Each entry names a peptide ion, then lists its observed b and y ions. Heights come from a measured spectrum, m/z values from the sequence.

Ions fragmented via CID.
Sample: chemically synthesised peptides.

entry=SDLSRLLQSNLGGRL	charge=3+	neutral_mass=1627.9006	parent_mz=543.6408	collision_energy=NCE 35
m/z (Th)     I(rel)       Ion
173.116      0.2          y3++
203.066      5.0          b2+
258.169      1.4          y5++
280.145      0.3          b5++
288.203      1.7          y2+
315.190      2.6          y6++
316.150      3.1          b3+
336.687      1.7          b6++
345.224      7.8          y3+
358.706      6.0          y7++
393.229      17.0         b7++
402.246      100.0        y4+
403.182      20.3         b4+
422.735      8.2          y8++
457.259      21.8         b8++
479.277      7.2          y9++
500.775      11.3         b9++
515.330      32.2         y5+
535.819      1.0          y10++
557.796      22.1         b10++
559.283      3.9          b5+
613.870      3.5          y11++
614.338      83.0         b11++
629.373      8.0          y6+
642.849      8.5          b12++
657.386      16.1         y12++
671.360      1.3          b13++
672.367      7.8          b6+
713.928      14.2         y13++
716.405      15.1         y7+
749.410      24.7         b14++
771.442      1.0          y14++
785.452      10.8         b7+
844.464      8.5          y8+
913.510      5.3          b8+
957.548      0.4          y9+
1000.542     1.2          b9+
1070.632     0.1          y10+
1114.585     1.9          b10+
1284.691     0.1          b12+

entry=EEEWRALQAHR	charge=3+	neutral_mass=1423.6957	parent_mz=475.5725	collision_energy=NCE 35
m/z (Th)     I(rel)       Ion
175.119      10.8         y1+
192.111      3.3          y3++
256.140      9.9          y4++
259.092      8.0          b2+
312.178      18.3         y2+
348.201      5.9          y6++
365.661      1.8          b5++
383.215      59.5         y3+
388.135      12.5         b3+
401.180      2.6          b6++
426.252      40.1         y7++
511.274      100.0        y4+
519.291      73.1         y8++
521.751      4.0          b8++
557.270      5.0          b9++
583.812      79.3         y9++
624.358      10.0         y5+
625.799      8.5          b10++
648.334      13.5         y10++
695.395      3.5          y6+
730.315      1.3          b5+
801.353      1.5          b6+
914.437      2.0          b7+
1042.495     0.1          b8+
1113.532     0.3          b9+

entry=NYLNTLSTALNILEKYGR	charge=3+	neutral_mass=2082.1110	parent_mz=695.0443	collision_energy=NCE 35
m/z (Th)     I(rel)       Ion
232.140      0.3          y2+
262.153      1.2          y4++
278.114      10.4         b2+
383.216      0.8          y6++
391.198      13.4         b3+
395.204      1.1          y3+
439.758      0.3          y7++
496.780      0.8          y8++
505.241      5.5          b4+
523.299      1.5          y4+
553.322      2.6          y9++
588.840      5.5          y10++
606.288      2.4          b5+
639.364      7.1          y11++
652.341      1.4          y5+
682.880      33.1         y12++
719.372      1.5          b6+
739.422      16.9         y13++
765.425      0.8          y6+
789.946      24.2         y14++
806.404      0.9          b7+
846.968      100.0        y15++
878.509      0.7          y7+
903.510      65.1         y16++
907.452      1.1          b8+
926.496      1.0          b16++
955.007      0.4          b17++
978.489      0.4          b9+
985.041      3.6          y17++
1091.573     0.3          b10+
1105.636     0.1          y9+
1176.674     0.1          y10+
1205.616     0.1          b11+
1277.721     0.1          y11+
1318.700     0.1          b12+
1364.753     0.1          y12+
1477.837     0.1          y13+
1560.827     0.1          b14+

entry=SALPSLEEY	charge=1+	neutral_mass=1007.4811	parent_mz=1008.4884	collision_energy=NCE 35
m/z (Th)     I(rel)       Ion
311.124      0.2          y2+
369.213      0.6          b4+
440.166      0.4          y3+
456.245      1.1          b5+
553.250      1.6          y4+
569.329      8.8          b6+
640.282      0.5          y5+
698.372      14.3         b7+
737.335      100.0        y6+
827.415      26.8         b8+
850.419      23.3         y7+
921.456      0.1          y8+

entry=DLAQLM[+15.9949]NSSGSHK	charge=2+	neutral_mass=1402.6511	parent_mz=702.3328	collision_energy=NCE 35
m/z (Th)     I(rel)       Ion
229.118      15.8         b2+
284.172      5.7          y2+
300.155      13.7         b3+
371.204      6.1          y3+
428.214      24.9         b4+
428.225      24.9         y4+
432.187      2.3          y8++
488.729      8.4          y9++
515.257      15.4         y5+
541.298      19.1         b5+
552.759      26.3         y10++
588.277      100.0        y11++
602.289      21.3         y6+
629.280      9.4          b12++
644.819      45.0         y12++
688.333      10.4         b6+
716.332      31.3         y7+
802.376      5.0          b7+
863.368      68.7         y8+
889.408      7.3          b8+
976.440      72.0         b9+
976.452      72.0         y9+
1033.462     3.0          b10+
1104.510     19.4         y10+
1120.494     3.6          b11+
1175.547     6.8          y11+
1257.553     16.1         b12+

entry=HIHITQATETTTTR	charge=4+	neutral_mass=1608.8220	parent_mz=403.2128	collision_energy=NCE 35
m/z (Th)     I(rel)       Ion
126.079      0.2          b2++
130.075      3.3          b3+++
175.119      4.8          y1+
189.111      3.0          y3++
194.608      0.9          b3++
201.452      3.3          b5+++
239.635      5.1          y4++
244.138      1.9          b6+++
251.150      5.6          b2+
276.167      9.4          y2+
290.158      14.4         y5++
301.500      14.2         b8+++
301.674      14.2         b5++
344.514      8.5          b9+++
365.703      4.0          b6++
377.214      37.9         y3+
378.196      23.8         b10+++
388.209      100.0        b3+
405.204      0.2          y7++
411.879      21.4         b11+++
440.722      4.6          y8++
445.561      5.9          b12+++
451.746      14.3         b8++
453.900      1.4          y12+++
478.262      24.1         y4+
479.244      7.3          b13+++
491.595      4.3          y13+++
501.293      3.1          b4+
504.751      7.6          y9++
516.267      38.8         b9++
566.791      20.6         b10++
579.310      9.9          y5+
602.341      1.1          b5+
617.315      4.5          b11++
667.839      0.5          b12++
680.347      0.3          y12++
708.352      2.7          y6+
718.362      0.3          b13++
730.399      0.4          b6+
736.889      0.5          y13++
801.437      0.8          b7+
880.437      0.1          y8+
902.484      0.2          b8+
1008.496     0.1          y9+
1031.527     0.1          b9+

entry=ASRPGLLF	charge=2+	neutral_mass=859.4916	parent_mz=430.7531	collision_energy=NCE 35
m/z (Th)     I(rel)       Ion
159.076      0.6          b2+
166.086      48.9         y1+
235.130      0.2          b5++
279.170      23.6         y2+
291.672      0.2          b6++
315.178      28.1         b3+
348.214      36.5         b7++
351.719      1.0          y6++
392.254      0.7          y3+
395.235      0.7          y7++
412.230      2.7          b4+
449.276      0.1          y4+
469.252      0.8          b5+
546.329      26.9         y5+
582.336      29.6         b6+
695.420      100.0        b7+
702.430      2.1          y6+
789.462      0.4          y7+

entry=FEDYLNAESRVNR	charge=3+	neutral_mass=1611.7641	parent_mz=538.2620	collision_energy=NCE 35
m/z (Th)     I(rel)       Ion
175.119      0.2          y1+
272.669      0.3          y4++
277.118      11.9         b2+
289.162      0.1          y2+
316.185      1.3          y5++
380.707      0.7          y6++
388.230      0.3          y3+
392.145      4.5          b3+
416.225      1.8          y7++
473.247      3.2          y8++
529.789      12.2         y9++
544.331      0.1          y4+
555.209      1.0          b4+
611.320      13.5         y10++
613.278      0.2          b10++
631.363      0.4          y5+
668.834      100.0        y11++
733.355      5.6          y12++
782.336      0.2          b6+
831.443      0.1          y7+
853.373      0.1          b7+
945.486      0.1          y8+
982.415      0.1          b8+

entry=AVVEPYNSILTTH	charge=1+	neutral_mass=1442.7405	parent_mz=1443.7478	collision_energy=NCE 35
m/z (Th)     I(rel)       Ion
471.256      4.7          y4+
496.277      0.7          b5+
584.340      5.7          y5+
659.340      3.2          b6+
671.372      21.4         y6+
773.383      5.1          b7+
785.415      13.3         y7+
860.415      11.5         b8+
948.479      4.2          y8+
973.499      25.4         b9+
1045.531     100.0        y9+
1086.583     21.8         b10+
1174.574     16.3         y10+
1187.631     14.5         b11+
1273.642     19.7         y11+
1288.678     14.1         b12+
1372.711     2.6          y12+

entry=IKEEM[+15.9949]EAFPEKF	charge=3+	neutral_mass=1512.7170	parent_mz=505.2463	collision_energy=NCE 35
m/z (Th)     I(rel)       Ion
166.086      1.3          y1+
186.118      0.1          b3++
212.116      0.2          y3++
242.186      2.2          b2+
260.642      27.6         y4++
294.181      3.1          y2+
324.157      1.0          b5++
334.176      11.4         y5++
369.695      0.8          y6++
371.229      1.0          b3+
388.678      3.5          b6++
423.224      3.4          y3+
424.197      28.9         b7++
434.216      1.5          y7++
497.731      58.0         b8++
500.271      0.2          b4+
520.277      100.0        y4+
546.258      1.0          b9++
572.255      0.5          y9++
610.779      1.6          b10++
636.776      1.8          y10++
647.307      1.7          b5+
667.345      27.2         y5+
674.826      7.5          b11++
700.824      3.5          y11++
738.382      1.7          y6+
776.349      2.7          b6+
847.387      25.4         b7+
867.425      6.7          y7+
994.455      12.0         b8+
1220.550     0.2          b10+

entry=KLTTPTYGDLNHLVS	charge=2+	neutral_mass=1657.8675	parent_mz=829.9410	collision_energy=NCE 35
m/z (Th)     I(rel)       Ion
242.186      0.6          b2+
318.202      0.5          y3+
343.234      1.6          b3+
399.211      0.5          y7++
403.226      0.1          b7++
444.282      4.5          b4+
455.261      2.0          y4+
489.251      0.2          b9++
509.254      0.5          y9++
541.334      1.3          b5+
559.777      0.2          y10++
569.304      1.7          y5+
608.304      1.8          y11++
642.382      1.8          b6+
658.828      1.6          y12++
671.344      50.7         b12++
682.388      5.3          y6+
727.886      100.0        b13++
765.894      2.7          y14++
777.420      96.3         b14++
797.415      4.8          y7+
805.445      3.4          b7+
854.437      3.2          y8+
862.467      1.2          b8+
977.494      10.1         b9+
1017.500     2.3          y9+
1090.578     3.1          b10+
1118.548     1.1          y10+
1204.621     9.7          b11+
1215.600     17.7         y11+
1316.648     3.2          y12+
1341.680     2.4          b12+
1417.696     4.2          y13+
1454.764     0.2          b13+
1530.780     1.9          y14+

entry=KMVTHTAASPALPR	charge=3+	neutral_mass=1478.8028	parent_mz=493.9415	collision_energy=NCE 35
m/z (Th)     I(rel)       Ion
130.575      0.1          b2++
175.119      2.9          y1+
180.109      0.1          b3++
193.132      0.3          y3++
260.143      1.9          b2+
272.172      8.1          y2+
277.176      52.7         y5++
299.163      4.5          b5++
320.692      15.6         y6++
349.686      19.2         b6++
356.211      1.3          y7++
359.211      1.3          b3+
385.205      38.9         b7++
385.256      38.9         y3+
391.730      0.6          y8++
420.723      38.5         b8++
442.253      10.2         y9++
456.293      20.8         y4+
460.259      4.9          b4+
464.239      62.8         b9++
512.766      3.8          b10++
548.284      3.5          b11++
553.346      88.3         y5+
561.307      4.2          y11++
597.318      14.0         b5+
604.826      4.9          b12++
610.841      14.9         y12++
640.378      29.7         y6+
653.353      1.8          b13++
676.361      100.0        y13++
698.365      1.8          b6+
711.415      42.9         y7+
769.403      2.4          b7+
782.452      18.0         y8+
840.440      6.0          b8+
883.500      5.0          y9+
927.472      10.5         b9+
1020.559     0.3          y10+
1121.606     0.1          y11+

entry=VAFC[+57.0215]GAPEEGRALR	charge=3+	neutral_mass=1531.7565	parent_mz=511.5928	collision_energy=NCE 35
m/z (Th)     I(rel)       Ion
171.113      5.5          b2+
175.119      0.3          y1+
180.124      0.1          y3++
258.174      0.3          y4++
286.685      2.5          y5++
288.203      0.1          y2+
318.181      4.2          b3+
351.206      1.6          y6++
359.240      0.3          y3+
415.728      0.2          y7++
464.254      15.6         y8++
478.212      12.1         b4+
499.773      8.3          y9++
515.341      0.1          y4+
528.283      39.4         y10++
535.233      0.7          b5+
572.363      0.2          y5+
587.769      1.0          b11++
606.270      3.3          b6+
608.299      36.5         y11++
679.830      0.2          b13++
681.833      100.0        y12++
701.405      0.1          y6+
703.323      0.3          b7+
717.351      20.9         y13++
830.448      0.1          y7+
832.366      0.5          b8+
927.501      0.1          y8+
961.408      0.3          b9+